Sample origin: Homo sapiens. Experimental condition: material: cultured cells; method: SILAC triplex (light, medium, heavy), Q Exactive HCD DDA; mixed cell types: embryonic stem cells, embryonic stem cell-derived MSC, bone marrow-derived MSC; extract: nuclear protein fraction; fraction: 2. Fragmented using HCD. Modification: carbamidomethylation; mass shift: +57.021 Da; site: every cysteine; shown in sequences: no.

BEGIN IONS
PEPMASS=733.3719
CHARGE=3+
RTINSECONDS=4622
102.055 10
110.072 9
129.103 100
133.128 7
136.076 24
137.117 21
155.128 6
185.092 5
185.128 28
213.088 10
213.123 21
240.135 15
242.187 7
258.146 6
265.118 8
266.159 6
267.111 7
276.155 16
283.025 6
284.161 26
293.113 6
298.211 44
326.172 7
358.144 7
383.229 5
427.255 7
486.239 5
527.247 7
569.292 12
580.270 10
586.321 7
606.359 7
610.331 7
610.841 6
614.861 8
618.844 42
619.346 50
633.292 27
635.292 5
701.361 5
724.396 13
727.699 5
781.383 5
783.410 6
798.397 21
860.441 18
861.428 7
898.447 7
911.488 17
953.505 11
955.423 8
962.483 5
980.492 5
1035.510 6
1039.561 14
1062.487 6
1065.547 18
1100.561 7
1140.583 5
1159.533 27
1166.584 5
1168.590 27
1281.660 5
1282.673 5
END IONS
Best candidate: KLETNPDIKPSNVEPMEKE (confidence 0.99)
Chemical formula: C94H156N24O34S | Theoretical neutral mass: 2197.0936 Da | Precursor error: +0.1 ppm | Bonds covered: 9 of 18 | Taxon: Homo sapiens | Observed mass: 2197.094 Da
Interpreted peaks: 276.16: y2 | 633.29: y5 | 1062.49: y9 | 1159.53: y10 | 580.27: y10++ | 1035.51: y18++ | 242.19: b2 | 586.32: b5 | 798.40: b7 | 911.49: b8 | 783.41: b14++ | 258.15: y2-H2O | 569.29: b5-NH3 | 781.38: b7-NH3 | 727.70: precursor-NH3+++ | 326.17: internal PDI | 358.14: internal EPM | 486.24: internal PMEK | 527.25: internal PSNVE | 102.06: imm E